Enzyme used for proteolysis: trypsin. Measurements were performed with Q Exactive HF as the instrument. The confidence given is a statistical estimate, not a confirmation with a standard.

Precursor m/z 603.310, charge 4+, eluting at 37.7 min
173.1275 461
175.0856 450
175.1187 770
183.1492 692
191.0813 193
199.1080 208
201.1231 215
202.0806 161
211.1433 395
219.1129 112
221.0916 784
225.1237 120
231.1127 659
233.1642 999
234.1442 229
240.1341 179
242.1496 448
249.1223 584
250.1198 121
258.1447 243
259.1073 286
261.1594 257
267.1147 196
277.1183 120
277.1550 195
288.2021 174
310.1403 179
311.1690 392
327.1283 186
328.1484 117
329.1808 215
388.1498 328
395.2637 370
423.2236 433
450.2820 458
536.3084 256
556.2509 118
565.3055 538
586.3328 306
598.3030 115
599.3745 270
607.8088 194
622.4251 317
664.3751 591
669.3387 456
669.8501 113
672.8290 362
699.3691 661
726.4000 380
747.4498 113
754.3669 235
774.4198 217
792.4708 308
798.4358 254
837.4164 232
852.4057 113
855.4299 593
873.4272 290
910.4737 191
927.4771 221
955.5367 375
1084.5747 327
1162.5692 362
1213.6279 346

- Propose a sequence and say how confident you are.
  LQSILFSNYMEEYKVDFKR, probability 0.99

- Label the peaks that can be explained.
  175.12 y1; 664.38 y5; 565.31 y4; 450.28 y3; 242.15 b2; 311.17 b3-H2O; 955.54 y7; 672.83 y10(2+); 1213.63 y9; 1084.57 y8; 792.47 y6; 754.37 y11(2+); 329.18 b3; 225.12 b2-NH3; 598.30 y9-H2O(2+)

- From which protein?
  Histone-lysine N-methyltransferase, H3 lysine-79 specific (DOT1, Q04089), residues 239 to 257.

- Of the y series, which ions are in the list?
  y1, y3, y4, y5, y6, y7, y8, y9, y10 and y11.